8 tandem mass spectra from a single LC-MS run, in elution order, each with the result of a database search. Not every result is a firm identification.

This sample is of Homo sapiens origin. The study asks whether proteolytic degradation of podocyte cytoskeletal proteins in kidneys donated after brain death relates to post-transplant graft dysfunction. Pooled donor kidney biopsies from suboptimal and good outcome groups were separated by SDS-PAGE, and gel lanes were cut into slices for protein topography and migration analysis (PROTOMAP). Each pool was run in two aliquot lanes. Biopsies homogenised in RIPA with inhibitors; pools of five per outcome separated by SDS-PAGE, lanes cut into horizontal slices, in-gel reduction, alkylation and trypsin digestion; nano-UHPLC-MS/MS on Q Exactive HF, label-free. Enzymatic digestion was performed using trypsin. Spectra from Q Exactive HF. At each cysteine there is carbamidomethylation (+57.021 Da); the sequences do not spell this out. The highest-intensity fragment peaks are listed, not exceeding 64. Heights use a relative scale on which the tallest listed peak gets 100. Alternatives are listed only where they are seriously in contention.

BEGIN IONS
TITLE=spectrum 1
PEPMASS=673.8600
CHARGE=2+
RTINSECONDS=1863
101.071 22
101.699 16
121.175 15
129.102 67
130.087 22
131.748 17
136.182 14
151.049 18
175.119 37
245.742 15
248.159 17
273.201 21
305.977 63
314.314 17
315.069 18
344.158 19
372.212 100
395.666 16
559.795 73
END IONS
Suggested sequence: unknown

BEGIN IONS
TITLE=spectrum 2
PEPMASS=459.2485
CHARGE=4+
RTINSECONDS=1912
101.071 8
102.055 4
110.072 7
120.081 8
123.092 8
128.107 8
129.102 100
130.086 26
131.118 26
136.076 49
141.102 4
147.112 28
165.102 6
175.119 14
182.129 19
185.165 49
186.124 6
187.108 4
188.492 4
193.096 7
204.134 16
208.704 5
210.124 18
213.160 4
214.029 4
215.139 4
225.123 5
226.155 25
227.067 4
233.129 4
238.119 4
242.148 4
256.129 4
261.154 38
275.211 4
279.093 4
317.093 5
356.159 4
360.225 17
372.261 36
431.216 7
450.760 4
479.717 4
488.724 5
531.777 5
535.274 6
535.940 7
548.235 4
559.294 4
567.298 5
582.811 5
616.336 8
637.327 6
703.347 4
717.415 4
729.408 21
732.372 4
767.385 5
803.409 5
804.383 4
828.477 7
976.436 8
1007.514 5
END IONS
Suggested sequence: VLQDDKKLQEYNVGGK
Assignment confidence: strong
Could also be: -
Modified residues: none
Theoretical neutral mass: 1832.9632 Da
Explained intensity: 49%
Annotation: 129.10: y1-H2O | 185.17: a2 | 136.08: immonium Y | 261.15: y3 | 147.11: y1 | 130.09: y1-NH3 | 360.23: y4 | 204.13: y2 | 101.07: immonium Q | 186.12: y2-H2O | 637.33: y6 | 1007.51: y9 | 213.16: b2 | 102.06: immonium E | 187.11: y2-NH3

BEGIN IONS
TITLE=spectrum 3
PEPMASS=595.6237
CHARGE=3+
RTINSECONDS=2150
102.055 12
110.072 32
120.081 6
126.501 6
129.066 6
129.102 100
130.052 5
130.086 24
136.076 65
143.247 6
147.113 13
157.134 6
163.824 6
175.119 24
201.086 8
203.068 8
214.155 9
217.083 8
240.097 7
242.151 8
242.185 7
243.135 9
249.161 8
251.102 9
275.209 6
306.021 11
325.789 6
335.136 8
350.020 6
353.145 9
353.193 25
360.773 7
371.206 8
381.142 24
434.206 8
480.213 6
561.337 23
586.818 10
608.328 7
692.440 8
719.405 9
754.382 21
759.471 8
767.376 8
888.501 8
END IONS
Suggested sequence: unknown

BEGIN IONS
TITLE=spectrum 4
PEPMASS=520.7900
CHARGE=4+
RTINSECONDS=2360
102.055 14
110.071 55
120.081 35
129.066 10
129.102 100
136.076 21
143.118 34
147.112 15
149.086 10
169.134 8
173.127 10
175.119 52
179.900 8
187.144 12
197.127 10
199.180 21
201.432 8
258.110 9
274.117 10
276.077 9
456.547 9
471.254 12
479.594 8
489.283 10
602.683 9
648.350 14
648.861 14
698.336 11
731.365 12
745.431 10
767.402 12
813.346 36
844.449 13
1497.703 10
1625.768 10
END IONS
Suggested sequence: unassigned

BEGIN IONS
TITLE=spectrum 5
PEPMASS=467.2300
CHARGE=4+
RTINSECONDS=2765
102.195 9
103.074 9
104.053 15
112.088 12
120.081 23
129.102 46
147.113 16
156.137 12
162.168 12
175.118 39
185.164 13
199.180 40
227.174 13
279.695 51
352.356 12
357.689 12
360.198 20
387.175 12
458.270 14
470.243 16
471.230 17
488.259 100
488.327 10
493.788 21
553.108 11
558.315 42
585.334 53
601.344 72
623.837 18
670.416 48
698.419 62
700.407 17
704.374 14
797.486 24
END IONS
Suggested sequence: QMSCLMEALEDKRVR
Assignment confidence: strong
Could also be: -
Modified residues: only the fixed ones
Theoretical neutral mass: 1864.8958 Da
Explained intensity: 23%
Annotation: 279.70: y4²⁺ | 558.32: y9²⁺ | 175.12: y1 | 493.79: y8²⁺ | 623.84: y10²⁺ | 104.05: immonium M | 458.27: y7²⁺ | 112.09: immonium R-NH3
Probably co-isolated: LRLDSIVIQQGR, 3+, precursor 466.61. Ions: 360.20: y3 | 488.26: y4 | 585.33: b5 | 601.34: y5 | 698.42: b6 | 700.41: y6 | 797.49: b7

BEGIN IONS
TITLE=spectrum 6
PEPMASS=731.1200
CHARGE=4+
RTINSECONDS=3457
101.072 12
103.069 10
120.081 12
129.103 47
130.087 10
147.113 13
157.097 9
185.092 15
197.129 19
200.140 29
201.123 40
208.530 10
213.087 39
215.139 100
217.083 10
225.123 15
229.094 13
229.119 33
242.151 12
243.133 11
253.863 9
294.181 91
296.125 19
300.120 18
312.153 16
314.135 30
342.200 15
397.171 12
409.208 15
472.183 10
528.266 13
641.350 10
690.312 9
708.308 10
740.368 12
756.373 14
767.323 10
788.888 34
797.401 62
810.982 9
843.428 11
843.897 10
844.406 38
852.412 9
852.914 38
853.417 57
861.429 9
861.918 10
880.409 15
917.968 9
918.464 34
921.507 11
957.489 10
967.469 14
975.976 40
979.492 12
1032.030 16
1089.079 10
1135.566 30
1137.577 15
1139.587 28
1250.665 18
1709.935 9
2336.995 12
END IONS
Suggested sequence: none found

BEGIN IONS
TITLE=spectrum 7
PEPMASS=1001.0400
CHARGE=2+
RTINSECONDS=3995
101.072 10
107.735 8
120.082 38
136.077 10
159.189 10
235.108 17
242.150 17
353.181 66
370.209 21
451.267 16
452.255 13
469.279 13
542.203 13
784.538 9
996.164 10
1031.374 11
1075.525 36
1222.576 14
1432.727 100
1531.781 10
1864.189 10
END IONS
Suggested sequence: unknown

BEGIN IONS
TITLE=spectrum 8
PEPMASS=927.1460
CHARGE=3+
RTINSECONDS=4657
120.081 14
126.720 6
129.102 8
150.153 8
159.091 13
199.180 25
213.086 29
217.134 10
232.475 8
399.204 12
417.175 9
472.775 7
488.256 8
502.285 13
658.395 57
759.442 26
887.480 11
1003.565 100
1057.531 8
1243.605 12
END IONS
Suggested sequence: LITQFHFTSWPDFGVPFTPIGMLK
Assignment confidence: weak
Could also be: -
Annotation: 1003.57: y9 | 658.40: y6 | 213.09: int. PD | 759.44: y7 | 199.18: a2 | 120.08: immonium F | 502.29: y9²⁺ | 159.09: immonium W | 399.20: int. PIGM | 887.48: b7 | 417.18: int. PDFG | 129.10: y1-H2O